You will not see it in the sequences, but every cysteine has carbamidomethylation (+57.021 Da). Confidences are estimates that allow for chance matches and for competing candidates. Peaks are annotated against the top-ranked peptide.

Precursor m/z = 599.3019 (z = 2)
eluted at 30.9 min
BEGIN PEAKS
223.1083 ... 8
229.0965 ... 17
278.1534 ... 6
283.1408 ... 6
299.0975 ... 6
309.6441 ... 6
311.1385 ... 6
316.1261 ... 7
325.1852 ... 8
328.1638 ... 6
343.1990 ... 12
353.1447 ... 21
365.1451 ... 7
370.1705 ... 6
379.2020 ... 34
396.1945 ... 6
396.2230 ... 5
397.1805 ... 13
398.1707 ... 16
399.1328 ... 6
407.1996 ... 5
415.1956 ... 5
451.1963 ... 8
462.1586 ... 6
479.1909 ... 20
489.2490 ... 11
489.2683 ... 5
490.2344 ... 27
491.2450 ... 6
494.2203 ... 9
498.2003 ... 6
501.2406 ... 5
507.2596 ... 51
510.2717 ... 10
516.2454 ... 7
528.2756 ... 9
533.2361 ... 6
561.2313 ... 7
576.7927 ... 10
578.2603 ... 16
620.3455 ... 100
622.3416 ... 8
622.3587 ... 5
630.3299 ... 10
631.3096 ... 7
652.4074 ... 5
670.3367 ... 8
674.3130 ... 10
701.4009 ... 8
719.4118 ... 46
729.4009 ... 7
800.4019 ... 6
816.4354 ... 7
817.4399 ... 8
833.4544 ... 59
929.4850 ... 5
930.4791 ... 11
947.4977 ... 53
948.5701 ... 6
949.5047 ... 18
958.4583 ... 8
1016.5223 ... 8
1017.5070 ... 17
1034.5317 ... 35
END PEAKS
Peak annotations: y2 = 278.1534, y3 = 379.2020, y4 = 507.2596, y5 = 620.3455, y6 = 719.4118, y7 = 833.4544, y8 = 947.4977, y9 = 1034.5317, b3 = 365.1451, b4 = 479.1909, b5 = 578.2603, y4-H2O = 489.2490, y4-NH3 = 490.2344, y6-H2O = 701.4009, y7-NH3 = 816.4354, y8-H2O = 929.4850, y8-NH3 = 930.4791, y9-H2O = 1016.5223, y9-NH3 = 1017.5070, b4-NH3 = 462.1586, b5-NH3 = 561.2313, b6-NH3 = 674.3130, a2 = 223.1083, a4 = 451.1963, internal-SNN = 316.1261, internal-LQT-H2O = 325.1852, internal-NNV = 328.1638, internal-LQT = 343.1990, internal-SNNV = 415.1956
Likeliest peptide: YSNNVLQTMK (prob. 99%)
Mods: none; Calculated mass: 1196.5860 Da; Precursor error: +2.7 ppm; Intensity explained: 68%; Precursor neutral mass: 1196.589 Da; Order not fixed by the main ion series: M9-K10

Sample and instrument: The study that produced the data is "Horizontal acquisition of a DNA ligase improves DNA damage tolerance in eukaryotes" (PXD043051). The sample was taken from Adineta vaga. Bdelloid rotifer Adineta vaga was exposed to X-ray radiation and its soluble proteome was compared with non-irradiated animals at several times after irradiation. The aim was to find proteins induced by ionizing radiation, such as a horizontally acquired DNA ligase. Experimental condition: material: whole animal soluble protein extract. The protein sample was treated with trypsin for digestion. The instrument in this experiment was timsTOF Pro.